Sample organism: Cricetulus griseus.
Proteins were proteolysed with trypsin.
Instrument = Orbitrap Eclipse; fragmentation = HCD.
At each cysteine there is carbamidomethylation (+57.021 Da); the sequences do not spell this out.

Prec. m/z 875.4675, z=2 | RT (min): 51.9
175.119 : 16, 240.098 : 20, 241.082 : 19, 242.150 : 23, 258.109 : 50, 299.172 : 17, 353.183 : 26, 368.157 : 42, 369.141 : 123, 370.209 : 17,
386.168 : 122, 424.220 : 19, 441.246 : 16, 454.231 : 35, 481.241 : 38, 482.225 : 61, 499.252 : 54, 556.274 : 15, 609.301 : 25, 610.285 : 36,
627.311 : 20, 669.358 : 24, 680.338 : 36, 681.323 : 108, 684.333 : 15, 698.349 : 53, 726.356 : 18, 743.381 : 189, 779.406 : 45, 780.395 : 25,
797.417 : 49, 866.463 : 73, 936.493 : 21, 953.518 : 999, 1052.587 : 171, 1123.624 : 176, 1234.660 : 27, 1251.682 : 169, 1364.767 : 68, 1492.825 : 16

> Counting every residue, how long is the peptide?
16 residues long.

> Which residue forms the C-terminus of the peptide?
R, arginine.

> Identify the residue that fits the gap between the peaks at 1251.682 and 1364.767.
Between the peaks lies a gap of 113.085, matching leucine or isoleucine (L/I), for which the residue mass is 113.084.

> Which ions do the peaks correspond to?
y9 at 953.518, y7 at 743.381, y11 at 1123.624, y10 at 1052.587, y12 at 1251.682, b3-NH3 at 369.141, b3 at 386.168, b6-NH3 at 681.323, parent-H2O^2+ at 866.463, y13 at 1364.767, b4-NH3 at 482.225, b4 at 499.252, b6 at 698.349, b2 at 258.109, b7 at 797.417, b7-H2O at 779.406, b3-H2O at 368.157, b4-H2O at 481.241, b5-NH3 at 610.285, b6-H2O at 680.338, y12-NH3 at 1234.660, b7-NH3 at 780.395, b5-H2O at 609.301, internal QI at 242.150, y9-NH3 at 936.493, b2-H2O at 240.098, b5 at 627.311, b2-NH3 at 241.082, y7-NH3 at 726.356, internal QAV at 299.172, internal QIQ at 370.209, internal QIQA at 441.246, y1 at 175.119, y14 at 1492.825

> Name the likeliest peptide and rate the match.
QEQIQAVPIPNSQAAR
Chance of being right: 0.99

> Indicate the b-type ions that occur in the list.
b2, b3, b4, b5, b6 and b7.

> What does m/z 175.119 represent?
m/z 175.119 is assigned as y1, that is, the last residue (R), charge 1+.

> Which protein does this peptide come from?
Plectin (PLEC, Q9JI55), residues 1156 to 1171 (other genes whose proteins hold it: 1).

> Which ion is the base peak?
At m/z 953.518: y9, corresponding to the last 9 residues (PIPNSQAAR), charge 1+.